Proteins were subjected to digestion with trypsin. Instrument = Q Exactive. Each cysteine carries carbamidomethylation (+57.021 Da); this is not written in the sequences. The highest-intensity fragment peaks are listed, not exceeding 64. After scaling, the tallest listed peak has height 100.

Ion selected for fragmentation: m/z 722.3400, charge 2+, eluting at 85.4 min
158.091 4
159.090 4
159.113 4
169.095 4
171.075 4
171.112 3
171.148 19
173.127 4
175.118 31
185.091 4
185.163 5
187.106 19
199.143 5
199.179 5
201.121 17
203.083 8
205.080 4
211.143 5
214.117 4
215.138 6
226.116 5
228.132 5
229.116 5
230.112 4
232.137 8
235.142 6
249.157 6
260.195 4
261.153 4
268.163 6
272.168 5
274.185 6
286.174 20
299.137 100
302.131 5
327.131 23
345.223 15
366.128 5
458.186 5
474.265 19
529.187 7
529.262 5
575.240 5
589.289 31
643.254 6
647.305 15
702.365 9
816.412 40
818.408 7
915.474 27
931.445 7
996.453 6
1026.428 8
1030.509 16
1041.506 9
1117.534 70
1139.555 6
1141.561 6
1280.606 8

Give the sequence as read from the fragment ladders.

The precursor at m/z 722.3400, charge 2+, has a neutral mass of 1442.665 Da.

y series, read from the C-terminus, starting from water plus a proton (19.018):
y1 175.118: +156.100 = R
y2 232.137: +57.019 = G
y3 345.223: +113.086 = L/I
y4 474.265: +129.042 = E
y5 589.289: +115.024 = D
y6 702.365: +113.076 = L/I
y7 816.412: +114.047 = N
y8 915.474: +99.062 = V
y9 1030.509: +115.035 = D
y10 1117.534: +87.025 = S
y11 1280.606: +163.072 = Y
Subtract the last y ion from the whole peptide (MH+): 163.07 = Y

Here is the b series, read from the N-terminus and starting from a proton (1.007):
b2 327.131: +326.124 = maybe Y + Y
b4 529.187: +202.056 = a mass that would fit D + S

The match is the peptide YYSDVNIDEIGR. Its calculated mass is 1442.668 Da. The masses do not tell L from I, so that choice is not read from the ladders.

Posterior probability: 0.99
Assigned peaks: 158.091 -> y1-NH3; 171.112 -> internal IG; 175.118 -> y1; 201.121 -> internal ID-CO; 214.117 -> internal VN; 228.132 -> internal NI; 229.116 -> internal ID; 232.137 -> y2; 299.137 -> a2; 302.131 -> internal SDV; 327.131 -> b2; 345.223 -> y3; 366.128 -> internal YSD; 474.265 -> y4; 529.187 -> b4; 589.289 -> y5; 702.365 -> y6; 816.412 -> y7; 915.474 -> y8; 1030.509 -> y9; 1117.534 -> y10; 1280.606 -> y11